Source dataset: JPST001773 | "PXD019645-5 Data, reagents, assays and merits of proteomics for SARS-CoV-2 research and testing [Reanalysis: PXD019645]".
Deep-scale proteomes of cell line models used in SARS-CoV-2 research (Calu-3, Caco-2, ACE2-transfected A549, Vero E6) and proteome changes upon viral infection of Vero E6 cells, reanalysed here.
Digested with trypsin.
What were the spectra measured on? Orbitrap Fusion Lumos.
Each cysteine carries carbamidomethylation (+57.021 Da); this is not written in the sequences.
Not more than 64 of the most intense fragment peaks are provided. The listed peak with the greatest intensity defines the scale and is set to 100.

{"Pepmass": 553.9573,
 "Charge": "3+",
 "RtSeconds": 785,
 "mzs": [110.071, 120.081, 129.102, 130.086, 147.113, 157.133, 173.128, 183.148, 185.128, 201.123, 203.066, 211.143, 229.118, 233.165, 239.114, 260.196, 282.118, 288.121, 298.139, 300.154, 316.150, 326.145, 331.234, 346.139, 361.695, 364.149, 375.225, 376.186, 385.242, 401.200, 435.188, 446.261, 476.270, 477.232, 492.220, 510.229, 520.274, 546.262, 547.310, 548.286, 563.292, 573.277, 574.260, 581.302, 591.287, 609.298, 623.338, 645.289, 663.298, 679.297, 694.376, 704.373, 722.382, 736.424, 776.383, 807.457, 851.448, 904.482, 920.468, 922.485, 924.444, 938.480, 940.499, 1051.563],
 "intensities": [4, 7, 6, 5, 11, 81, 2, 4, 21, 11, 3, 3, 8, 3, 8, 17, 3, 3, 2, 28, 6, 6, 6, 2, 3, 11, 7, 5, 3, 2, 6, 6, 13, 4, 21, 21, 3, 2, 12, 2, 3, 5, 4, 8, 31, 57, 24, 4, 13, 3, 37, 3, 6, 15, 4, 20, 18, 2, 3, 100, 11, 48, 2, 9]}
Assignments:
ion	m/z
y1 +K	147.113
y2 +I	260.196
y3 +D	375.225
y4 +T	476.270
y5 +F	623.338
y6 +L	736.424
y7 +D	851.448
y8 +S	938.480
y9 +I	1051.563
b2 +HT	239.114
b3 +S	326.145
b5 +PS	510.229
b6 +V	609.298
b7 +I	722.382
b7²⁺	361.695
b9 +SD	924.444
y1-H2O	129.102
y1-NH3	130.086
y8-H2O	920.468
b5-H2O	492.220
b6-H2O	591.287
b7-H2O	704.373
a6	581.302
parent-NH3³⁺	548.286
internal IS-CO	173.128
internal IS	201.123
internal SD	203.066
internal DL	229.118
internal ISD-H2O	298.139
internal ISD	316.150
internal FTD-H2O	346.139
internal FTD	364.149
internal DLF	376.186
internal DLFT	477.232
imm H	110.071
imm F	120.081
Ranking:
  HTSPSVISDLFTDIK: 99%
PTMs: none
Monoisotopic mass: 1658.8516 Da
Intensity explained: 52%
Bond coverage: 12 of 14
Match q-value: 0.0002
Measured neutral mass: 1658.850 Da